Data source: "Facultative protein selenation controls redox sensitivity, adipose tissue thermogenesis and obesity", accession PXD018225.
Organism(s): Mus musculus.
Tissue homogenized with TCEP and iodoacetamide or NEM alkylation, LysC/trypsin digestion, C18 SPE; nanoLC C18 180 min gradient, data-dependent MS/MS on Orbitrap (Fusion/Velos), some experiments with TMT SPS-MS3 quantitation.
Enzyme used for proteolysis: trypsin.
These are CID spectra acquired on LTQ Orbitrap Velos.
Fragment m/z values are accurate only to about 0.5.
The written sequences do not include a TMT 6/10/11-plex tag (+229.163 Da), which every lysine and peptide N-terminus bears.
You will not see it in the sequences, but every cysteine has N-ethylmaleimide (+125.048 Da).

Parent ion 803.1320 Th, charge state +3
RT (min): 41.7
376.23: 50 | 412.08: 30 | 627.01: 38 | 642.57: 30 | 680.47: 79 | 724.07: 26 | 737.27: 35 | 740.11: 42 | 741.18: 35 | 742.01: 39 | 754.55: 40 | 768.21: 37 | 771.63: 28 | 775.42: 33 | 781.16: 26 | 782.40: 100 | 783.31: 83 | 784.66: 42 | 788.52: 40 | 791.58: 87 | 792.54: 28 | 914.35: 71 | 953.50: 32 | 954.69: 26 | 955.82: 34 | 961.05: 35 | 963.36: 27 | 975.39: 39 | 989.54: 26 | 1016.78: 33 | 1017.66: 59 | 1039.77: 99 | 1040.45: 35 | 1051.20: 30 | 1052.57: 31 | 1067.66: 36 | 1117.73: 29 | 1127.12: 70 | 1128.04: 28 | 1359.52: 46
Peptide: TPAPVQSSSASVLNVNHIK
Est. probability: 0.90
Modified residues: only the fixed ones
Elemental formula: C100[13C]8H181N27[15N]2O32
Precursor error: +4.4 ppm
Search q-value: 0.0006
Neutral mass: 2406.374 Da
Fragment matches:
376.23: 50 y1 | 412.08: 30 unassigned | 627.01: 38 y9²⁺ | 642.57: 30 unassigned | 680.47: 79 unassigned | 724.07: 26 unassigned | 737.27: 35 unassigned | 740.11: 42 unassigned | 741.18: 35 unassigned | 742.01: 39 unassigned | 754.55: 40 unassigned | 768.21: 37 unassigned | 771.63: 28 unassigned | 775.42: 33 unassigned | 781.16: 26 unassigned | 782.40: 100 unassigned | 783.31: 83 unassigned | 784.66: 42 unassigned | 788.52: 40 unassigned | 791.58: 87 unassigned | 792.54: 28 unassigned | 914.35: 71 unassigned | 953.50: 32 y6 | 954.69: 26 unassigned | 955.82: 34 unassigned | 961.05: 35 unassigned | 963.36: 27 unassigned | 975.39: 39 unassigned | 989.54: 26 unassigned | 1016.78: 33 b18²⁺ | 1017.66: 59 unassigned | 1039.77: 99 unassigned | 1040.45: 35 unassigned | 1051.20: 30 unassigned | 1052.57: 31 unassigned | 1067.66: 36 unassigned | 1117.73: 29 unassigned | 1127.12: 70 unassigned | 1128.04: 28 unassigned | 1359.52: 46 unassigned